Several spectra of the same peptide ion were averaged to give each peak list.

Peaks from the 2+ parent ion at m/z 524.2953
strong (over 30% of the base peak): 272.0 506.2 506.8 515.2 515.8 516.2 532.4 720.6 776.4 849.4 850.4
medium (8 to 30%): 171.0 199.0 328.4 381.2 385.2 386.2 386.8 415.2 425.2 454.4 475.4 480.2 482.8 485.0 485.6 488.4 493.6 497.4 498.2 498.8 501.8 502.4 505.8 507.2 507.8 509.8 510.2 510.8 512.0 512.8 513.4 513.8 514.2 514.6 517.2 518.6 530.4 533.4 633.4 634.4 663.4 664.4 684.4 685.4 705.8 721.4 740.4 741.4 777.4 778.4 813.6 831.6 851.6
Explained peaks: y2 272.0, y3 385.2, y4 532.4, y5 633.4, y6 720.6, y7 849.4, b2 199.0, b4 415.2, b5 516.2, b6 663.4, b7 776.4, b5-H2O 498.2, a2 171.0, parent-H2O++ 515.2, b5 13C 517.2, y4 13C 533.4, y5 13C 634.4, b6 13C 664.4, y6 13C 721.4, b7 13C 777.4, y7 13C 850.4
Proposed sequence: VVESTFLPR
Reliability: 99%
Share of listed intensity explained: 48%; Order taken from the database: P8-R9

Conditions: The sample analysed here came from Danio rerio. The technique used to fragment the peptides was CID. Fragment tolerance: 0.5 m/z.